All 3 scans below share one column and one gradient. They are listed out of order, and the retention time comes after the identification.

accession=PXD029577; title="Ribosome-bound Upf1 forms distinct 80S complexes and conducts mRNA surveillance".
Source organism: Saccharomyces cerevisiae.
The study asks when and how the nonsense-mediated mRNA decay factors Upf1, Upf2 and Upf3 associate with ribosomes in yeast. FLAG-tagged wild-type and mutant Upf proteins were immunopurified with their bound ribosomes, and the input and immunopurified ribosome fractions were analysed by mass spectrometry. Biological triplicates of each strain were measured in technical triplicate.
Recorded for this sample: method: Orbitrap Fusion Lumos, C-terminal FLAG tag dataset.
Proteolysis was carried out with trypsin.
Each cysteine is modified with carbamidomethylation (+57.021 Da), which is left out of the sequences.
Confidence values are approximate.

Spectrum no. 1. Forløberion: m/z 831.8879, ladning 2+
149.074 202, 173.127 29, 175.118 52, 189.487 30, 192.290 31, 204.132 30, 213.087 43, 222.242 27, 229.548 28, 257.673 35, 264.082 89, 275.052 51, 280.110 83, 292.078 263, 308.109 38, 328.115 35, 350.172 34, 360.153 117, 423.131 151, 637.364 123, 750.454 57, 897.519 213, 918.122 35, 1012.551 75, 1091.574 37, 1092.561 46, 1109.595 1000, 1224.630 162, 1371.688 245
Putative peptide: MCFDPDFISYVLR
Confidence: 0.99
Fragment matches:
1109.60  y9
292.08  b2
1371.69  y11
897.52  y7
1224.63  y10
423.13  int. CFD
637.36  y5
360.15  int. FDP
264.08  a2
1012.55  y8
750.45  y6
175.12  y1
1092.56  y9-NH3
213.09  int. DP
1091.57  y9-H2O
328.12  int. DPD
350.17  int. SYV
RT: 59.8 min

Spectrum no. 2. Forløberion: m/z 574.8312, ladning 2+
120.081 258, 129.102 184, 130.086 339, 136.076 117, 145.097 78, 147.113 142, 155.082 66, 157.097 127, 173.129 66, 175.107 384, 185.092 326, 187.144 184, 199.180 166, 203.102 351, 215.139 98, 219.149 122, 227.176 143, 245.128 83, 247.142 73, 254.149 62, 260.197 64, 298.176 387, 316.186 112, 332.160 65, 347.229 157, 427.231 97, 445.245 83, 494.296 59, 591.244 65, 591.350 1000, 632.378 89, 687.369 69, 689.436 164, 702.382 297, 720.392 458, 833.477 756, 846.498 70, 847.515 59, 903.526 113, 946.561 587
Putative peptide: TTLLEPFSLK
Confidence: 0.99
Fragment matches:
591.35  y5
833.48  y7
946.56  y8
720.39  y6
298.18  b3-H2O
175.11  a2
203.10  b2
130.09  y1-NH3
185.09  b2-H2O
702.38  y6-H2O
120.08  imm. F
129.10  y1-H2O
187.14  int. TL-CO
199.18  int. LL-CO
347.23  y3
227.18  int. LL
147.11  y1
316.19  b3
215.14  int. TL
445.25  int. PFSL
245.13  int. PF
332.16  int. PFS
260.20  y2
494.30  y4
RT: 46.4 min

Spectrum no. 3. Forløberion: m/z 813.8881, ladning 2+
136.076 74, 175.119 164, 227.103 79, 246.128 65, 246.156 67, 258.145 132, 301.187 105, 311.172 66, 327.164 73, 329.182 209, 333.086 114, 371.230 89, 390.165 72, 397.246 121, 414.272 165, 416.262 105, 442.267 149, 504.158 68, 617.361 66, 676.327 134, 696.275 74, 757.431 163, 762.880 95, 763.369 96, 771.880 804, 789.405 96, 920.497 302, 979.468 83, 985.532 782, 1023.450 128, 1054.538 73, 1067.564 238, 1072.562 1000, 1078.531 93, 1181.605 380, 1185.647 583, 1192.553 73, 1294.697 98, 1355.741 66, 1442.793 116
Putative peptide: GDCLNFYNNILQR
Confidence: 0.99
Fragment matches:
1181.61  y9
920.50  y7
1067.56  y8
175.12  y1
757.43  y6
333.09  b3
416.26  y3
1294.70  y10
136.08  imm. Y
RT: 45.0 min